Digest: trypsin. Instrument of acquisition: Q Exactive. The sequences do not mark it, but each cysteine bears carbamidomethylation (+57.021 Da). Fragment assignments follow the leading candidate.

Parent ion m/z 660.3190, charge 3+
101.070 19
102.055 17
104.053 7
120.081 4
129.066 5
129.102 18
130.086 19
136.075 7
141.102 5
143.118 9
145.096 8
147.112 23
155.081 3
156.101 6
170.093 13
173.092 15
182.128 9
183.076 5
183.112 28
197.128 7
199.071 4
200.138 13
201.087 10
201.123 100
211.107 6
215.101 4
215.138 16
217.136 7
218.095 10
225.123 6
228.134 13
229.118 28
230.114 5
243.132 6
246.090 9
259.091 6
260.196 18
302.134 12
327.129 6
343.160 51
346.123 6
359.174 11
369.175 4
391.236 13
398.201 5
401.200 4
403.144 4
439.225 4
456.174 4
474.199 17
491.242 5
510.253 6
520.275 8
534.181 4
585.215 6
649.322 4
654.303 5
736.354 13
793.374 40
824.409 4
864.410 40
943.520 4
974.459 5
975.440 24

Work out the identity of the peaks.
ion	m/z
y1 +K	147.112
y2 +L	260.196
y3 +M	391.236
y4 +E	520.275
y5 +E	649.322
y6 +S	736.354
y7 +G	793.374
y8 +A	864.410
b2 +DI	229.118
b3 +N	343.160
b4 +M	474.199
y1-H2O	129.102
y1-NH3	130.086
y9-H2O	974.459
y9-NH3	975.440
b2-H2O	211.107
a2	201.123
internal AG	129.066
internal TA-CO	145.096
internal TA-H2O	155.081
internal TA	173.092
internal AE-H2O	183.076
internal IT-H2O	197.128
internal IN-CO	200.138
internal AE	201.087
internal IT	215.138
internal NM-CO	218.095
internal IN	228.134
internal NM	246.090
internal EE	259.091
internal TAE	302.134
internal SEE	346.123
internal INM	359.174
internal TAEV	401.200
internal GSEE	403.144
imm(Q)	101.070
imm(E)	102.055
imm(M)	104.053

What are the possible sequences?
DINMITAEVQAGSEEMLK
Chance of being right: 99%